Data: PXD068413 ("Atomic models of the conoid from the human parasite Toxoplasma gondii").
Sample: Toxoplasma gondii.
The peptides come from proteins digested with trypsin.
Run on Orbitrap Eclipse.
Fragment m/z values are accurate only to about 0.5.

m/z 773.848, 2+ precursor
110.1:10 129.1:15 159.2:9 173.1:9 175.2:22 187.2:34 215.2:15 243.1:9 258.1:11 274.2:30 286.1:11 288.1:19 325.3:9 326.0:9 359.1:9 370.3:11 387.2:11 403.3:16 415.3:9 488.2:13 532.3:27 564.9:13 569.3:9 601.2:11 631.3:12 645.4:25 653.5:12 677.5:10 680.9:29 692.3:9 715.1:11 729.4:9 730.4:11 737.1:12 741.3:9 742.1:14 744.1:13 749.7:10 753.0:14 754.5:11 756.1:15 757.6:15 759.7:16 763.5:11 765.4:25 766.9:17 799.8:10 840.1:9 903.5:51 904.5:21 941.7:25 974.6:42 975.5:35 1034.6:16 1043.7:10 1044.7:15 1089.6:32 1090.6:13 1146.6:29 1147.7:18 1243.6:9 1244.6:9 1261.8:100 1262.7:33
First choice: ADVDGDAEEIEEVR
Assignment confidence: high, 99%
Close rivals: nothing close
Modifications: none | Elemental formula: C62H99N17O29
Peaks accounted for:
a2 159.2
y1 175.2
b2 187.2
y2 274.2
b3 286.1
y3 403.3
y4 532.3
y5 645.4
y12^2 680.9
y7 903.5
y7 M+1 904.5
y8 974.6
y9 1089.6
y9 M+1 1090.6
y10 1146.6
y10 M+1 1147.7
y11 1261.8
y11 M+1 1262.7